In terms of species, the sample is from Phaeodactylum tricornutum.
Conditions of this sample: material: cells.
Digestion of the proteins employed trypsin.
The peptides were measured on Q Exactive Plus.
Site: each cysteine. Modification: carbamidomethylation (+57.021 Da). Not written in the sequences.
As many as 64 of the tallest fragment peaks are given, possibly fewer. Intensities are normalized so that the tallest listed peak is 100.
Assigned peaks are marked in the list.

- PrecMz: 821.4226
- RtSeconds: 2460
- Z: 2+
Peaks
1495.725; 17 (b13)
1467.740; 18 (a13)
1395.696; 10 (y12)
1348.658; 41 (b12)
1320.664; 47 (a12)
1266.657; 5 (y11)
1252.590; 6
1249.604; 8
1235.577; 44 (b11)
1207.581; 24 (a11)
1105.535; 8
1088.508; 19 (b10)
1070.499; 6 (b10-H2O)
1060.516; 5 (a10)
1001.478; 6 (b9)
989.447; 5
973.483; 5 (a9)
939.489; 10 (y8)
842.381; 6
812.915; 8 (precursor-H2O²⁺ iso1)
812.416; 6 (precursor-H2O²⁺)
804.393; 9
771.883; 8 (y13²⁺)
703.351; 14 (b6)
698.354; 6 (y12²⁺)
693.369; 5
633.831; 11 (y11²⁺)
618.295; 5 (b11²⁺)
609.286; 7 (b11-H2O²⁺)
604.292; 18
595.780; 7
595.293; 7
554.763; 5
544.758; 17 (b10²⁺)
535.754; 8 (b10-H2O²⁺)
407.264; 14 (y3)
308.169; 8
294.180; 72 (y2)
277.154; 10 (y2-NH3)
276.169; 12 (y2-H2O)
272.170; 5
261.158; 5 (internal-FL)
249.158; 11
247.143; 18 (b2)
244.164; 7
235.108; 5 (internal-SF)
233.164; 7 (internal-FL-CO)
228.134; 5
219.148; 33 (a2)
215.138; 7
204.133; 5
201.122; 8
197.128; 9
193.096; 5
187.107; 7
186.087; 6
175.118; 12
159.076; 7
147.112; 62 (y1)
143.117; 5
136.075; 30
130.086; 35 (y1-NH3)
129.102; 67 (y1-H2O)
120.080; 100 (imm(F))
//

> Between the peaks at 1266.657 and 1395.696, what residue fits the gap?
The gap is 129.039, which matches glutamate (E), residue mass 129.043.

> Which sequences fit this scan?
VFEGNRPSNSFLFK (0.99)

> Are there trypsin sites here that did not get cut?
No missed sites.

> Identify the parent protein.
Glucose-6-phosphate isomerase (GPI, A5XB29), residues 468 to 481.

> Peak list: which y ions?
y1, y2, y3, y8, y11, y12 and y13.

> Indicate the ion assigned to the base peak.
m/z 120.080 is labelled imm(F), which refers to the immonium ion of phenylalanine.